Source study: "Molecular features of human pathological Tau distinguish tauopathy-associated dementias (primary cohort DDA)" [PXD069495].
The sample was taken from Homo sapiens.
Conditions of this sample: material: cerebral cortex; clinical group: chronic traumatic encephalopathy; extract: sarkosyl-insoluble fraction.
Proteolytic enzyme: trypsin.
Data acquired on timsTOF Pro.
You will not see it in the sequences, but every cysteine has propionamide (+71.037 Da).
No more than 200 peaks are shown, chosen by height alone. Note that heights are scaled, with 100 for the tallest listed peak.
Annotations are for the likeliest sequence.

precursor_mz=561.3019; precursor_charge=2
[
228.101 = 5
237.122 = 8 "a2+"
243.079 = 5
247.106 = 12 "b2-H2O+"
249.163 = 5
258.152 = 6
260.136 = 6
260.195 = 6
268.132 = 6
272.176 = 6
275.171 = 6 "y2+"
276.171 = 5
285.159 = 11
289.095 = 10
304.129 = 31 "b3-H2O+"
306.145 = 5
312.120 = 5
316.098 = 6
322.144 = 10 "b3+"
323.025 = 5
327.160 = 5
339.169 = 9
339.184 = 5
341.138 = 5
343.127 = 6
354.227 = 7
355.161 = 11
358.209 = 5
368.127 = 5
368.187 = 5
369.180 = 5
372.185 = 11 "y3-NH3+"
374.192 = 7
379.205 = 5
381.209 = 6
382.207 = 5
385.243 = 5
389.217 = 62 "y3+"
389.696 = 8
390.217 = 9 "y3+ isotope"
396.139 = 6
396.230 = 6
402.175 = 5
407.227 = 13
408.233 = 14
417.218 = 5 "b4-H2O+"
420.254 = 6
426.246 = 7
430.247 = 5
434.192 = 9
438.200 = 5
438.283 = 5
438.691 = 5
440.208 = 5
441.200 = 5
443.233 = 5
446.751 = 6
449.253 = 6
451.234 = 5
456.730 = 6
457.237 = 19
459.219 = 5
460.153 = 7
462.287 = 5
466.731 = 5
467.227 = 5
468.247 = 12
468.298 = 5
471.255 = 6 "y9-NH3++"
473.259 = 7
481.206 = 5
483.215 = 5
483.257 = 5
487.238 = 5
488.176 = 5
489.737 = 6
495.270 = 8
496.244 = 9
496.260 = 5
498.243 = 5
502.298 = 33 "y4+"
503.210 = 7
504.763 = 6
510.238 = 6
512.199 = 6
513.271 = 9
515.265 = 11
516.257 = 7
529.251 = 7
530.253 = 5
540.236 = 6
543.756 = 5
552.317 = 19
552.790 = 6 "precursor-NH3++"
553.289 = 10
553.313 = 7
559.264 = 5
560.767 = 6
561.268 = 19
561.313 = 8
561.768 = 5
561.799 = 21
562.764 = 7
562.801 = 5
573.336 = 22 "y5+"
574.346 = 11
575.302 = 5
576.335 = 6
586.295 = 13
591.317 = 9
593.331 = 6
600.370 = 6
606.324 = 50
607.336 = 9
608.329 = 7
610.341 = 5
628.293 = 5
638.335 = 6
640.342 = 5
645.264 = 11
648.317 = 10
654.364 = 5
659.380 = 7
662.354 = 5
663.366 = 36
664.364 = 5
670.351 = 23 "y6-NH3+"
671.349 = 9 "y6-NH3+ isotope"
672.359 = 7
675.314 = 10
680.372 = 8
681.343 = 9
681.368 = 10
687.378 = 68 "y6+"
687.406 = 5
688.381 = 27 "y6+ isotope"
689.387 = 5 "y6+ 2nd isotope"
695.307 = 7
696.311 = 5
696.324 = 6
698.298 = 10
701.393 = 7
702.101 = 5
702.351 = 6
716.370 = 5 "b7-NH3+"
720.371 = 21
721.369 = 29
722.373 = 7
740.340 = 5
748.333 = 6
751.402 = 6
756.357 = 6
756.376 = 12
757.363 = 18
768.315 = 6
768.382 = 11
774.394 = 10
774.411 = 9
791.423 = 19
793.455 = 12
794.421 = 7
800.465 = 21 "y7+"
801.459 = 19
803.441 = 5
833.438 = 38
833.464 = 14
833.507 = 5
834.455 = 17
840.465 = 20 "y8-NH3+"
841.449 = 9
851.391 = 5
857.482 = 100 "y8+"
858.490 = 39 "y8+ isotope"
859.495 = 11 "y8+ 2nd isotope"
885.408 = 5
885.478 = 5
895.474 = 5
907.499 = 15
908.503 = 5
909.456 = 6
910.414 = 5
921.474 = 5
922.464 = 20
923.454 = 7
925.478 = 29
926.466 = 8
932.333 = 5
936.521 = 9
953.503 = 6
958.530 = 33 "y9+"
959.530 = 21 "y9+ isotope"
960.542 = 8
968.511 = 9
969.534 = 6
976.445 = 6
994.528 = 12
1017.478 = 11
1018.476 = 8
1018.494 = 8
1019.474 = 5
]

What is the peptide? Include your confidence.
YTGINAINQK
Reliability: near certain, 99%
Not ruled out: n/a